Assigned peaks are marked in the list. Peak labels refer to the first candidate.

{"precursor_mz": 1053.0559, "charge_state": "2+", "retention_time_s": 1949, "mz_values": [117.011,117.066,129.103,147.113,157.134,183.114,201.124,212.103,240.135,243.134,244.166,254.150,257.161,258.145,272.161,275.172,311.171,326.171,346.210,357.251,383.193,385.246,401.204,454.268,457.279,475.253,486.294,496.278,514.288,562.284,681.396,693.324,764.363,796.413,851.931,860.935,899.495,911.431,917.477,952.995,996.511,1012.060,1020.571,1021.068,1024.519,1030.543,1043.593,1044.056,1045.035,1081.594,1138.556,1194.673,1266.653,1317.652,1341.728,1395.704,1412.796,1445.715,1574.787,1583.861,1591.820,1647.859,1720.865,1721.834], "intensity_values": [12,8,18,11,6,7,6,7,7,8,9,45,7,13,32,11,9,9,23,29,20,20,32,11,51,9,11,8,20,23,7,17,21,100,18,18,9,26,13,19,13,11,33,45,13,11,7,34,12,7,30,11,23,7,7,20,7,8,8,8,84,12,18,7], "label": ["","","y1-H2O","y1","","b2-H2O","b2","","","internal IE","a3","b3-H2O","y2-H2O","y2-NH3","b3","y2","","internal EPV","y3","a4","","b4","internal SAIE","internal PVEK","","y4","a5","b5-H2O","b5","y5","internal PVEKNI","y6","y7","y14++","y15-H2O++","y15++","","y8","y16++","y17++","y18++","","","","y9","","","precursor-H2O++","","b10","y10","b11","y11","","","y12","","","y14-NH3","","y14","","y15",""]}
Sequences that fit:
#1 LSAIEPVEKNIFAMSEAQK (secure, 99%)
Modifications: none
Error: +4.7 ppm
Share of listed intensity explained: 74%
Bond coverage: 17 of 18
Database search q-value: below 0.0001
Organism: Methanococcus maripaludis

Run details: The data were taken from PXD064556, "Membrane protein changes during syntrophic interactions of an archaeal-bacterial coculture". Species in the dataset: Nitratidesulfovibrio vulgaris str. Hildenborough and Methanococcus maripaludis S2. The sample: treatment: monoculture; material: whole cells; medium: CCMA medium, anaerobic, 37 °C; time: stationary phase. Protease for the digest: trypsin. Mass spectrometer: Orbitrap Exploris 480. Fragmentation method: HCD.